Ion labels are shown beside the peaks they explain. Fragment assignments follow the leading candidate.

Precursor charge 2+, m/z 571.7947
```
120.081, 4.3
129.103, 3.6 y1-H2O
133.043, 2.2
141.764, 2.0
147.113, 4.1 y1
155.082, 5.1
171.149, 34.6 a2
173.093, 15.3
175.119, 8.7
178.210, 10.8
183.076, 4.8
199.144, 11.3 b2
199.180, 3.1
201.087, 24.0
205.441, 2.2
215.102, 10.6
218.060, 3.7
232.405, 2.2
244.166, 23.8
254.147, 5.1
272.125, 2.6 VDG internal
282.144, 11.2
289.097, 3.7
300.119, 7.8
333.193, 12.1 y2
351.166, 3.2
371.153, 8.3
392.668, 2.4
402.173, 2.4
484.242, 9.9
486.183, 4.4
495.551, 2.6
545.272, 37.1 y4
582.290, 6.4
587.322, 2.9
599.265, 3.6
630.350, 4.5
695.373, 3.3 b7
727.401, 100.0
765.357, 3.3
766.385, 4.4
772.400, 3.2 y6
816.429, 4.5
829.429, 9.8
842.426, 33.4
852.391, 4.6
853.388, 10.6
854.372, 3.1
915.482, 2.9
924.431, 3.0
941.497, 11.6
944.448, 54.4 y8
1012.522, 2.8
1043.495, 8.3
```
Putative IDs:
  VVDGVQPDWK (high)
Calculated monoisotopic mass: 1141.5768 Da
Mass error: -1.7 ppm
Share of listed intensity explained: 29%
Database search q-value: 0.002
Order taken from the database: D3-G4, V5-Q6

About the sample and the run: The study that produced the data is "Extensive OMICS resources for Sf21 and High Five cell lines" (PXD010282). Species listed for the study: Spodoptera frugiperda and Trichoplusia ni. The sample: strain: High Five; material: cells; extract: tryptic peptides, high pH reversed-phase prefractionated; method: MaxQuant Andromeda peak list, HCD FTMS. Proteins were cut into peptides with trypsin. Where isotope peaks gave a fragment's charge, it was converted to its singly charged m/z.